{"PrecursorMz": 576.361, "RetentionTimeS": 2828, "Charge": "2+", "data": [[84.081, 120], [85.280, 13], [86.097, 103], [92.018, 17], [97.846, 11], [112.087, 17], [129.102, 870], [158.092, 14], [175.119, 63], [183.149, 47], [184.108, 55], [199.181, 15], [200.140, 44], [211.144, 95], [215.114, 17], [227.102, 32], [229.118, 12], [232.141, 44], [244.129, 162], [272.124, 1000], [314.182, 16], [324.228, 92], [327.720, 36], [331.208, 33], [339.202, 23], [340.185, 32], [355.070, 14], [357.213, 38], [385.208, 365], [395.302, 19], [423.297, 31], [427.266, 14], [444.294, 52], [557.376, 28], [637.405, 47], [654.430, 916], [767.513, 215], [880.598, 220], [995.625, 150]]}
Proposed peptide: [+57.0215]-VDLLPLLVGR (prob. 90%)
Chemical formula: C53H94N14O14 | Calculated monoisotopic mass: 1150.7074 Da | Order not shown by the fragments: none
Fragment matches:
* 175.119 = y1
* 232.141 = y2
* 331.208 = y3
* 444.294 = y4
* 557.376 = y5
* 654.430 = y6
* 327.720 = y6^2
* 767.513 = y7
* 880.598 = y8
* 995.625 = y9
* 272.124 = b2
* 385.208 = b3
* 158.092 = y1-17
* 215.114 = y2-17
* 314.182 = y3-17
* 427.266 = y4-17
* 637.405 = y6-17
* 129.102 = a1
* 244.129 = a2
* 357.213 = a3
* 183.149 = internal-LP-28
* 211.144 = internal-LP
* 229.118 = internal-DL
* 324.228 = internal-LLP
* 423.297 = internal-PLLV
* 86.097 = imm. L/I
* 112.087 = imm. R-17

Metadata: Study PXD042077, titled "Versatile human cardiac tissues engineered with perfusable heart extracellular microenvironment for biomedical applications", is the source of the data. Origin (species): Sus scrofa domesticus. Sample conditions: material: decellularized heart extracellular matrix hydrogel. The proteins underwent trypsin digestion. Spectra were acquired by HCD fragmentation; the instrument was Q Exactive HF.